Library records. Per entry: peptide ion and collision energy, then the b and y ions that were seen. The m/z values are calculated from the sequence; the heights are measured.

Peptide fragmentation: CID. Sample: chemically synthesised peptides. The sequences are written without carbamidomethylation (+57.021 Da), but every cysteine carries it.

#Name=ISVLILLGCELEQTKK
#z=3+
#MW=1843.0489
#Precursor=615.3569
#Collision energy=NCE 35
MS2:
822.474; 999 y14(2+)
772.939; 579 y13(2+)
865.990; 529 y15(2+)
716.397; 480 y12(2+)
659.855; 160 y11(2+)
546.771; 150 y9(2+)
603.313; 110 y10(2+)
413.276; 40 b4
201.123; 30 b2
300.192; 30 b3
526.360; 30 b5
752.528; 30 b7
518.261; 20 y8(2+)
639.444; 20 b6

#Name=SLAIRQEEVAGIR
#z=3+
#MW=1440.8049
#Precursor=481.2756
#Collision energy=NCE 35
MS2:
621.352; 999 y11(2+)
585.833; 180 y10(2+)
416.262; 140 y4
549.301; 140 b10(2+)
173.116; 130 y3(2+)
464.248; 130 b8(2+)
345.224; 120 y3
513.783; 120 b9(2+)
201.123; 100 b2
515.330; 90 y5
529.291; 90 y9(2+)
272.160; 40 b3
385.245; 30 b4
399.727; 30 b7(2+)
644.373; 30 y6
175.119; 20 y1
258.169; 20 y5(2+)
451.241; 20 y8(2+)
634.354; 20 b12(2+)
669.404; 20 b6
927.489; 20 b8
288.203; 10 y2
335.206; 10 b6(2+)
541.346; 10 b5
577.812; 10 b11(2+)

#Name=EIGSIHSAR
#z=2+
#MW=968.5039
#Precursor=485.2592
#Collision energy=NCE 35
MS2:
364.196; 999 y7(2+)
727.385; 929 y7
470.247; 909 y4
333.188; 619 y3
583.331; 310 y5
420.738; 300 y8(2+)
637.330; 140 b6
670.363; 120 y6
243.134; 110 b2
175.119; 90 y1
235.627; 90 y4(2+)
246.156; 90 y2
292.169; 90 y5(2+)
335.685; 90 y6(2+)
387.187; 50 b4
795.400; 40 b8
500.271; 30 b5
724.362; 30 b7
300.155; 20 b3
398.203; 20 b8(2+)

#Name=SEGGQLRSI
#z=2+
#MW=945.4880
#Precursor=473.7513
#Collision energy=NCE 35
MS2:
730.421; 999 y7
217.082; 390 b2
375.235; 310 y3
488.319; 310 y4
728.369; 200 b7
219.134; 130 y2
408.204; 100 b8(2+)
673.399; 100 y6
459.183; 80 b5
616.378; 80 y5
572.267; 70 b6
365.714; 60 y7(2+)
815.401; 60 b8
274.103; 50 b3
331.125; 30 b4
364.688; 30 b7(2+)
430.235; 30 y8(2+)

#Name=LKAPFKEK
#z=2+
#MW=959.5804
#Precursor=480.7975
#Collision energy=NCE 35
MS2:
719.409; 999 y6
648.372; 589 y5
242.186; 320 b2
313.223; 180 b3
424.255; 180 y7(2+)
814.482; 70 b7
685.440; 40 b6
147.113; 30 y1
360.208; 30 y6(2+)
551.319; 30 y4
276.155; 20 y2
324.689; 20 y5(2+)
404.250; 20 y3
407.745; 20 b7(2+)
410.276; 10 b4
557.345; 10 b5
847.504; 10 y7

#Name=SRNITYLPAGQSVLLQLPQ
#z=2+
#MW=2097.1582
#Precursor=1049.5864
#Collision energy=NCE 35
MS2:
848.462; 999 b7
1250.710; 849 y12
1855.044; 470 b17
735.378; 290 b6
1363.794; 220 y13
1741.960; 170 b16
871.483; 150 b16(2+)
1500.817; 150 b14
1613.901; 120 b15
1016.552; 110 b9
1387.733; 110 b13
357.213; 80 y3
1201.632; 80 b11
694.370; 70 b13(2+)
976.552; 70 b18(2+)
485.272; 60 y4
598.356; 50 y5
897.540; 50 y8
711.440; 40 y6
1073.574; 30 b10
1627.905; 30 y15
358.183; 20 b3
750.912; 20 b14(2+)
1082.620; 20 y10
1288.664; 20 b12
1526.858; 20 y14
572.315; 10 b5
945.515; 10 b8
1740.990; 10 y16

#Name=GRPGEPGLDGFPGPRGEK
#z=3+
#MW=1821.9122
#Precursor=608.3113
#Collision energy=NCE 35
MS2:
740.405; 999 y7
370.706; 549 y7(2+)
542.265; 470 b11(2+)
472.751; 460 y9(2+)
590.791; 320 b12(2+)
805.402; 270 y16(2+)
879.432; 270 b9
468.730; 250 b10(2+)
838.911; 240 b17(2+)
586.331; 220 y5
663.844; 220 y13(2+)
1083.522; 220 b11
936.453; 200 b10
497.247; 180 b5
382.706; 140 b8(2+)
643.352; 140 y6
530.265; 110 y10(2+)
764.405; 90 b8
594.299; 70 b6
444.240; 60 y8(2+)
651.321; 60 b7
440.220; 50 b9(2+)
774.389; 50 b16(2+)
944.495; 50 y9
214.130; 30 b2
249.127; 30 b5(2+)
667.828; 30 b14(2+)
1059.522; 30 y10
311.183; 20 b3
326.164; 20 b7(2+)
368.204; 20 b4
619.302; 20 b13(2+)
728.365; 20 y14(2+)
745.879; 20 b15(2+)
887.473; 20 y8
615.317; 10 y12(2+)

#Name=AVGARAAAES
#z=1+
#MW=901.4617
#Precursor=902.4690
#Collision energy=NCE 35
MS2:
797.426; 999 b9
455.272; 120 b5
668.384; 50 b8
732.363; 40 y8
526.310; 30 b6
597.347; 20 b7
604.305; 20 y6

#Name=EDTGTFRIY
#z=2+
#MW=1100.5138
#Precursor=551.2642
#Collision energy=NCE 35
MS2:
460.727; 999 b8(2+)
598.335; 729 y4
920.447; 719 b8
451.266; 699 y3
182.081; 599 y1
295.165; 490 y2
807.363; 420 b7
756.404; 250 y6
699.382; 230 y5
857.452; 200 y7
429.229; 130 y7(2+)
504.194; 110 b5
245.077; 90 b2
404.185; 90 b7(2+)
486.743; 90 y8(2+)
346.124; 50 b3
403.146; 50 b4
651.262; 50 b6
299.671; 30 y4(2+)
350.195; 20 y5(2+)
378.706; 10 y6(2+)

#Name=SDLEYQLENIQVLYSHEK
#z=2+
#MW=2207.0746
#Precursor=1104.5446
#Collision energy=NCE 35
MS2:
1003.521; 999 y8
1359.690; 699 y11
1230.648; 569 y10
1472.774; 569 y12
776.394; 509 y6
1205.568; 370 b10
663.310; 320 y5
875.462; 310 y7
882.452; 280 y14(2+)
500.246; 260 y4
1600.833; 210 y13
1116.605; 180 y9
849.399; 150 b7
1432.695; 150 b12
736.315; 110 b6
978.441; 110 b8
1545.780; 100 b13
1333.627; 90 b11
1708.843; 90 b14
1763.896; 90 y14
1061.029; 80 y17(2+)
608.256; 70 b5
946.973; 70 y15(2+)
413.214; 50 y3
445.193; 50 b4
1092.484; 50 b9
1932.934; 40 b16
736.891; 30 y12(2+)
1031.492; 20 b17(2+)
800.920; 10 y13(2+)
966.971; 10 b16(2+)
1795.875; 10 b15

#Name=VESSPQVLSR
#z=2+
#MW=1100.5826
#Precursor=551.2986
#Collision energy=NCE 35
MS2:
873.479; 999 y8
699.415; 490 y6
229.118; 370 b2
375.235; 160 y3
786.447; 140 y7
262.151; 110 y2
350.211; 80 y6(2+)
403.182; 70 b4
316.150; 60 b3
474.303; 60 y4
840.446; 60 b8
501.764; 50 y9(2+)
437.243; 40 y8(2+)
727.362; 40 b7
175.119; 20 y1
602.362; 20 y5
628.294; 20 b6
1002.521; 20 y9
393.727; 10 y7(2+)
927.478; 10 b9

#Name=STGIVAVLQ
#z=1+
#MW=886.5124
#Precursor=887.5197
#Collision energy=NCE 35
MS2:
741.451; 999 b8
628.366; 909 b7
529.298; 360 b6
642.419; 180 y6
430.266; 130 y4
458.261; 60 b5
359.229; 40 y3
699.440; 40 y7
260.160; 20 y2

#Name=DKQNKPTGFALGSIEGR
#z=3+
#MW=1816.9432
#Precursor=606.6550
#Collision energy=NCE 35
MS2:
618.321; 999 y6
544.280; 470 b10(2+)
731.405; 460 y7
561.299; 360 y5
629.333; 350 b12(2+)
486.231; 230 b4
508.762; 230 b9(2+)
729.391; 220 b14(2+)
474.267; 170 y4
793.912; 170 b15(2+)
802.442; 170 y8
600.822; 160 b11(2+)
361.183; 130 y3
672.849; 130 b13(2+)
869.448; 120 b8
475.259; 100 y9(2+)
554.293; 90 y11(2+)
723.889; 90 y14(2+)
812.426; 90 b7
711.378; 80 b6
787.918; 80 y15(2+)
503.769; 70 y10(2+)
666.867; 70 y13(2+)
232.140; 60 y2
406.717; 60 b7(2+)
614.326; 60 b5
243.619; 50 b4(2+)
356.193; 40 b6(2+)
366.206; 40 y7(2+)
401.725; 40 y8(2+)
1016.516; 40 b9
1087.553; 40 b10
244.129; 30 b2
435.227; 30 b8(2+)
822.423; 30 b16(2+)
175.119; 20 y1
309.664; 20 y6(2+)
372.188; 20 b3
949.510; 20 y9